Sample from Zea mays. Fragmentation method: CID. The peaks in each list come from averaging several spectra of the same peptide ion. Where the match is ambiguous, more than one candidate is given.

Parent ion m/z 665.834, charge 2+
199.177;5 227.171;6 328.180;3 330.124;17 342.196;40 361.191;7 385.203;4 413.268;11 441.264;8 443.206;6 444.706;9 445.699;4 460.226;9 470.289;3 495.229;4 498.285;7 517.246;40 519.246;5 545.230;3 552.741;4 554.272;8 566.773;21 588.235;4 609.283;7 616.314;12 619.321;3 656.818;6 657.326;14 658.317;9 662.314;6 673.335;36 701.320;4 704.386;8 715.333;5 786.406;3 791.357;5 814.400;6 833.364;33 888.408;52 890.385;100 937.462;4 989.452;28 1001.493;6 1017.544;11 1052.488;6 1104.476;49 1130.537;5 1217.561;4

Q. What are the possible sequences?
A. LLDVGC[Carbamidomethyl]GVGGPMR
How sure: 99%
Alternative assignments: nothing close

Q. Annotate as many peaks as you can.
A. 199.18: a(2), 227.17: b(2), 328.18: int LDV, 342.20: b(3), 385.20: int LDVG, 413.27: a(4), 441.26: b(4), 445.70: y(9)²⁺, 460.23: y(4), 470.29: a(5), 495.23: y(10)²⁺, 498.29: b(5), 517.25: y(5), 552.74: y(11)²⁺, 609.28: y(12)²⁺, 616.31: y(6), 656.82: p-H2O²⁺, 658.32: b(6), 673.34: y(7), 715.33: b(7), 786.41: a(8), 814.40: b(8), 833.36: y(8), 890.39: y(9), 989.45: y(10), 1104.48: y(11), 1217.56: y(12)